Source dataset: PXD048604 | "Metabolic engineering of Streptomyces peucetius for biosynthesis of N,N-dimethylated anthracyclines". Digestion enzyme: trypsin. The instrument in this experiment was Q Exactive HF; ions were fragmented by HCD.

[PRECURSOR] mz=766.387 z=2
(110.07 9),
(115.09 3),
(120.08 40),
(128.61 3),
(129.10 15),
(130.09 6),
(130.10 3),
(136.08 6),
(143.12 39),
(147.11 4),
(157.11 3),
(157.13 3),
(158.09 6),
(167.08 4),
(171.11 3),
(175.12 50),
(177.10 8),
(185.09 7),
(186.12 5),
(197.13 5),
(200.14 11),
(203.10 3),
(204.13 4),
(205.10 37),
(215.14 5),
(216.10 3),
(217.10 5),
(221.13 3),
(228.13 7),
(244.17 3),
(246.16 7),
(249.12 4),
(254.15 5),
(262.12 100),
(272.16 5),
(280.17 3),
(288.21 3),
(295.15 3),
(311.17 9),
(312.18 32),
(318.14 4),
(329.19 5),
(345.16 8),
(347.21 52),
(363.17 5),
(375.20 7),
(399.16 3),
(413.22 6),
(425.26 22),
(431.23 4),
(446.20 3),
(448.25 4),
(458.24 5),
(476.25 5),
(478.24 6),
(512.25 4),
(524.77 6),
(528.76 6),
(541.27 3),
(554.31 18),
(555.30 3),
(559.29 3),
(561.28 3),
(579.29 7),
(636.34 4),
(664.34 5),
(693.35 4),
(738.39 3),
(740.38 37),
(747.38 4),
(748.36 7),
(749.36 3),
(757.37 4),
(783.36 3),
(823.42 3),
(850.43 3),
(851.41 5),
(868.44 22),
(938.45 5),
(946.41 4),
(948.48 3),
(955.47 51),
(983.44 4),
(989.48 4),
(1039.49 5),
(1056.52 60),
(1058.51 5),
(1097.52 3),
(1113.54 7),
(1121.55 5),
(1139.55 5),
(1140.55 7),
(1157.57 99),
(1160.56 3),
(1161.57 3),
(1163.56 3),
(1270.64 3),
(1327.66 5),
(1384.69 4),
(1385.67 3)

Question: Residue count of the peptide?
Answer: 13 residues.

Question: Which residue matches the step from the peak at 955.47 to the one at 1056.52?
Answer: A gap of 101.05 fits threonine (T), residue mass 101.05.

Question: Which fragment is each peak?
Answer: 175.12 -> y1, 312.18 -> y2, 425.26 -> y3, 554.31 -> y4, 740.38 -> y5, 868.44 -> y6, 955.47 -> y7, 478.24 -> y7++, 1056.52 -> y8, 528.76 -> y8++, 1157.57 -> y9, 579.29 -> y9++, 1270.64 -> y10, 1327.66 -> y11, 1384.69 -> y12, 205.10 -> b2, 262.12 -> b3, 375.20 -> b4, 476.25 -> b5, 664.34 -> b7, 157.11 -> y1-H2O, 158.09 -> y1-NH3, 295.15 -> y2-NH3, 850.43 -> y6-H2O, 851.41 -> y6-NH3, 938.45 -> y7-NH3, 1039.49 -> y8-NH3, 1139.55 -> y9-H2O, 1140.55 -> y9-NH3, 458.24 -> b5-H2O, 559.29 -> b6-H2O, 177.10 -> a2, 347.21 -> a4, 448.25 -> a5, 636.34 -> a7, 757.37 -> p-H2O++, 143.12 -> GI-CO internal, 171.11 -> GI internal, 185.09 -> TT-H2O internal, 197.13 -> IT-H2O internal, 203.10 -> TT internal, 215.14 -> IT internal, 216.10 -> SQ internal, 228.13 -> GGI internal, 254.15 -> GIT-H2O internal, 272.16 -> GIT internal, 110.07 -> H immonium, 120.08 -> F immonium

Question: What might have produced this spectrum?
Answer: FGGITTSQWEIHR
Confidence in the match: 99%
Other contenders: none

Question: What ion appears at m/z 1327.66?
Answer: m/z 1327.66 is labelled y11, which refers to the last 11 residues (GITTSQWEIHR), charge 1+.

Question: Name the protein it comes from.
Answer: Phosphoenolpyruvate carboxylase (ppc, A0ABY6I6E5), residues 568 to 580.